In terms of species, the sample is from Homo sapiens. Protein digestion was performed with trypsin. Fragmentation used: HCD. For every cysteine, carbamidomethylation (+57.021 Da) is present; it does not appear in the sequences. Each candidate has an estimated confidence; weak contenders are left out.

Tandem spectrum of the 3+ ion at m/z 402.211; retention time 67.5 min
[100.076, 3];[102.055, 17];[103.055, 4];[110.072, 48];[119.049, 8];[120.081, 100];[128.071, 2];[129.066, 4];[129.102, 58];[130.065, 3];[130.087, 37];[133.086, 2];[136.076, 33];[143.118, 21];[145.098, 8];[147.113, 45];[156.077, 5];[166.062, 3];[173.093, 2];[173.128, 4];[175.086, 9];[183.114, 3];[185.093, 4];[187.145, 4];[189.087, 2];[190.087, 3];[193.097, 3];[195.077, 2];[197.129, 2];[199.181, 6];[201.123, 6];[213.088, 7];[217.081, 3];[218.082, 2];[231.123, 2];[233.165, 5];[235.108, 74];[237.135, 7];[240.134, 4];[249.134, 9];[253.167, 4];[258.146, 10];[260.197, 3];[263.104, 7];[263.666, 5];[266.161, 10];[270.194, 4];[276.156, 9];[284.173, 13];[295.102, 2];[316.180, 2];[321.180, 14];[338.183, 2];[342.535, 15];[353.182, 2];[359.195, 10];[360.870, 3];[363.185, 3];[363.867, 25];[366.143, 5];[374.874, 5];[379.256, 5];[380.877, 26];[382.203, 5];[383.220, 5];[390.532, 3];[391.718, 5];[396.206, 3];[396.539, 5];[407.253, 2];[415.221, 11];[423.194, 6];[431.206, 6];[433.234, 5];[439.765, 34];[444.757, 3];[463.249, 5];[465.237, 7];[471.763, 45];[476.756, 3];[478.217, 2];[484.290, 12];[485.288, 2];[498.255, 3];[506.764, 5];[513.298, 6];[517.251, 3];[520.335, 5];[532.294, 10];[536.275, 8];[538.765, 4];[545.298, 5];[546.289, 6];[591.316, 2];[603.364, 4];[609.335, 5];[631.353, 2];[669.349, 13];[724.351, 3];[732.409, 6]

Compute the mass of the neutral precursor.
1203.611 Da [(m/z − 1.00728) × 3].

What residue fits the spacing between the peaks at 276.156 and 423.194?
Gap: 147.038 | Match: methionine (M) with oxidation | Residue mass: 147.035

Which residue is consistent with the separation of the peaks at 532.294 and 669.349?
Difference 137.055, in line with histidine (H) (residue mass 137.059).

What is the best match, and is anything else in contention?
DFIRHLM(+15.99)EK [confident, 99%]

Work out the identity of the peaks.
102.055: E immonium; 110.072: H immonium; 120.081: F immonium; 129.102: y1-18; 130.087: y1-17; 147.113: y1; 235.108: a2; 258.146: y2-18; 263.104: b2; 270.194: internal IR; 276.156: y2; 359.195: y3-64; 363.867: y8(3+); 380.877: p-64(3+); 383.220: y6-64(2+); 391.718: b6(2+); 396.206: p-18(3+); 396.539: p-17(3+); 407.253: internal IRH; 415.221: y6(2+); 423.194: y3; 439.765: y7-64(2+); 463.249: y7-17(2+); 465.237: b7(2+); 471.763: y7(2+); 513.298: y8-64(2+); 520.335: internal IRHL; 532.294: b4; 536.275: y4; 545.298: y8(2+); 609.335: y5-64; 669.349: b5